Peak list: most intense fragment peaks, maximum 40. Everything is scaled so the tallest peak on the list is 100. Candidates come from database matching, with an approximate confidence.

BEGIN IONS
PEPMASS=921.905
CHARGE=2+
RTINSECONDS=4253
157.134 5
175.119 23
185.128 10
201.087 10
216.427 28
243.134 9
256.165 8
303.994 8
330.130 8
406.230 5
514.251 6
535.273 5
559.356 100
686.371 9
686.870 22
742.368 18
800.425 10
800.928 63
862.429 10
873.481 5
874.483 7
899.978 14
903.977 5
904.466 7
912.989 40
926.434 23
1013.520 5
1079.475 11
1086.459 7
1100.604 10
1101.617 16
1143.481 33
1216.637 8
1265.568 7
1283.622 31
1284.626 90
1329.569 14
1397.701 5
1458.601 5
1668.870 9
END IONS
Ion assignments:
y4	406.23
y5 +E	535.27
y8 +PFM(ox)	926.43
y9 +C(cam)	1086.46
y10 +G	1143.48
y11 +W	1329.57
y12 +E	1458.60
b2 +AL	185.13
b3 +A	256.17
b5 +EE	514.25
y8-CH4SO	862.43
y11-CH4SO	1265.57
a2	157.13
Proposed sequence: ALAEEWGC(cam)PFM(ox)ETSAK (secure, 99%)
Modified residues: carbamidomethylation on C8 and oxidation on M11 | Formula: C80H119N19O27S2 | Calculated monoisotopic mass: 1841.7964 Da | Intensity explained: 20% | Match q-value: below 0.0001 | Precursor neutral mass: 1841.795 Da | Order taken from the database: A1-L2, P9-M11, T13-K16
Further peaks fit a co-eluting peptide: LEVERDNLAQDLGTLR/2 at m/z 921.49, with y1 175.12, b2 243.13, y5 559.36, y8 873.48, y10 1100.60, b11 1283.62

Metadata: This one is from Bos taurus. The sample: material: hypothalamic arcuate nucleus. Enzyme: trypsin. Mass spectrometer Q Exactive HF, fragmentation HCD.